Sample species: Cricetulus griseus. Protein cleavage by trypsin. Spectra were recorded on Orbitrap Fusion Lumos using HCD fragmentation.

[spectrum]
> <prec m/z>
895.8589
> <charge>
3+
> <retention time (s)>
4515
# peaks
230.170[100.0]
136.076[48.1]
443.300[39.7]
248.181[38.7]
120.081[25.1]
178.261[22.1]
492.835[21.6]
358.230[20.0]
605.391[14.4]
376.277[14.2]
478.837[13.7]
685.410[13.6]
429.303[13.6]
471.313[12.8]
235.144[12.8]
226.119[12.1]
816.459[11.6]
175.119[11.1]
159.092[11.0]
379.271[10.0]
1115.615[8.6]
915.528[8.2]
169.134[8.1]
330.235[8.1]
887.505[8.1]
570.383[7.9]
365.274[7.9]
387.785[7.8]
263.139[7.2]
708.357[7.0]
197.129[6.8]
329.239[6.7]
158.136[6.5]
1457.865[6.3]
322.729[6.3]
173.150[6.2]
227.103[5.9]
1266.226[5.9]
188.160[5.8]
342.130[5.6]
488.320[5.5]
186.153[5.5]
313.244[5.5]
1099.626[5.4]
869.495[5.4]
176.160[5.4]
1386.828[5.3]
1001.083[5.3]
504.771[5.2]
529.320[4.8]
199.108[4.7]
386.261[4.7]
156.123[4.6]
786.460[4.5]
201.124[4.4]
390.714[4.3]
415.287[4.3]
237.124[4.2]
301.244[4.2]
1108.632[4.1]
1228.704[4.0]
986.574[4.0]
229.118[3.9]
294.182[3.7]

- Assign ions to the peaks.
  y1 175.12
y4 488.32
y8 816.46
y9 915.53
y11 1386.83
y12 1457.87
y17++ 1001.08
b1 358.23
b2 471.31
b3 570.38
b4 685.41
b5 786.46
b6 887.51
b7 986.57
b8 1115.62
b9 1228.70
b17++ 1099.63
b6-H2O 869.50
a1 330.24
whole tag 230.17

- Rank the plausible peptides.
  [+229.1629]-QLVDTTVELANK[+229.1629]VGAAEIISR
Confidence: 0.99

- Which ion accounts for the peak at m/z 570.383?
  At m/z 570.383: b3, corresponding to the first 3 residues (QLV), charge 1+.